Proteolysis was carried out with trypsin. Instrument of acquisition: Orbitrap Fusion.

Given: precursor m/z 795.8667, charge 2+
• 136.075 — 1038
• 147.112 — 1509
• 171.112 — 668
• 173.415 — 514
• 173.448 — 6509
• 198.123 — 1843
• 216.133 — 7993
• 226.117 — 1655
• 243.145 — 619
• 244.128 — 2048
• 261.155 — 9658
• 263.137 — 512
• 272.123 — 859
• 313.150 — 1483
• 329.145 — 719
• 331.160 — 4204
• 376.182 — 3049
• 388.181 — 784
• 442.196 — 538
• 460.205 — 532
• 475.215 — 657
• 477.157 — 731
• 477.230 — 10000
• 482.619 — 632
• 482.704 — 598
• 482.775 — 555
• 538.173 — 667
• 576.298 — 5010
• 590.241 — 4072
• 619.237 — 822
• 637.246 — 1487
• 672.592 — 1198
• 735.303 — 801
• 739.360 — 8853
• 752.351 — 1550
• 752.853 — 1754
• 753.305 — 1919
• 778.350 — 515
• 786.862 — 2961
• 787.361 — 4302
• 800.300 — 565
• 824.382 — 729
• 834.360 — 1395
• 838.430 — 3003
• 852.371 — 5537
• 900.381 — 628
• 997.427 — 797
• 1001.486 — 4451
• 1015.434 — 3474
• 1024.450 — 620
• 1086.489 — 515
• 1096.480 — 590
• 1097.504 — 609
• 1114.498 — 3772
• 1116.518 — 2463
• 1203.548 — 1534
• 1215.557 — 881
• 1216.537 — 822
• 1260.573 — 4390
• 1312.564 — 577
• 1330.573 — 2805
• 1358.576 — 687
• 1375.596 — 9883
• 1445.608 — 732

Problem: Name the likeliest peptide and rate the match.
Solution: SKDGSDYVYVTDNK (confidence 99%)

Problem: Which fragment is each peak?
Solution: 136.075 is imm(Y); 147.112 is y1; 198.123 is b2-18; 216.133 is b2; 243.145 is y2-18; 244.128 is y2-17; 261.155 is y2; 263.137 is int YV; 313.150 is b3-18; 331.160 is b3; 376.182 is y3; 388.181 is b4; 460.205 is y4-17; 475.215 is b5; 477.230 is y4; 576.298 is y5; 590.241 is b6; 739.360 is y6; 752.351 is y13^2+; 752.853 is y13^2+ isotope; 753.305 is b7; 786.862 is parent-18^2+; 787.361 is parent-18^2+ isotope; 834.360 is b8-18; 838.430 is y7; 852.371 is b8; 997.427 is b9-18; 1001.486 is y8; 1015.434 is b9; 1114.498 is b10; 1116.518 is y9; 1203.548 is y10; 1215.557 is b11; 1260.573 is y11; 1312.564 is b12-18; 1330.573 is b12; 1358.576 is y12-17; 1375.596 is y12

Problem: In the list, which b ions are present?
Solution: b2, b3, b4, b5, b6, b7, b8, b9, b10, b11 and b12.

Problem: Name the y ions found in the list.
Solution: y1, y2, y3, y4, y5, y6, y7, y8, y9, y10, y11, y12 and y13.